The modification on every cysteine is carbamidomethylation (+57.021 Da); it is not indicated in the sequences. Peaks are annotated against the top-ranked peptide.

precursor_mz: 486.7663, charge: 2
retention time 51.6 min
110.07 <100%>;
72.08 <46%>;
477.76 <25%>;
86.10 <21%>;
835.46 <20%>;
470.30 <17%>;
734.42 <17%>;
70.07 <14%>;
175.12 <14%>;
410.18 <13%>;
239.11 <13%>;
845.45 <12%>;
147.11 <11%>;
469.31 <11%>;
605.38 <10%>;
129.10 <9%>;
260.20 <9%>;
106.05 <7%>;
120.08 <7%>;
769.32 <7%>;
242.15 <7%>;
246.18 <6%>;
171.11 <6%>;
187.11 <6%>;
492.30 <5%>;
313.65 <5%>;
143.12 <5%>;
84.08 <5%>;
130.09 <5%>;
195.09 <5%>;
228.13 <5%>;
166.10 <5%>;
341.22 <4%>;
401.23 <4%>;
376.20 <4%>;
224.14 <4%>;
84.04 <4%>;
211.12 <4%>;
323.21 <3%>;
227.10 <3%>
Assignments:
- 72.08: immonium V
- 84.04: immonium E-H2O
- 86.10: immonium L/I
- 110.07: immonium H
- 120.08: immonium F
- 175.12: y1
- 211.12: a2
- 239.11: b2
- 376.20: y3-NH3
- 477.76: p-H2O++
- 492.30: y4
- 605.38: y5
- 734.42: y6
- 835.46: y7
Peptide candidates:
#1 HTEIVFAR (prob. 99%)
Formula: C44H69N13O12 | Theoretical neutral mass: 971.5189 Da | Precursor mass error: -0.8 ppm | Intensity explained: 61% | Backbone bonds with an ion: 5 of 7 | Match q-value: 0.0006 | Precursor neutral mass: 971.518 Da | Specificity: one end was not made by the enzyme

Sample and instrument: The sample was prepared from Mus musculus. Sample conditions: genotype: wild type. Protein digestion was performed with trypsin. Acquisition: HCD on Q Exactive Plus.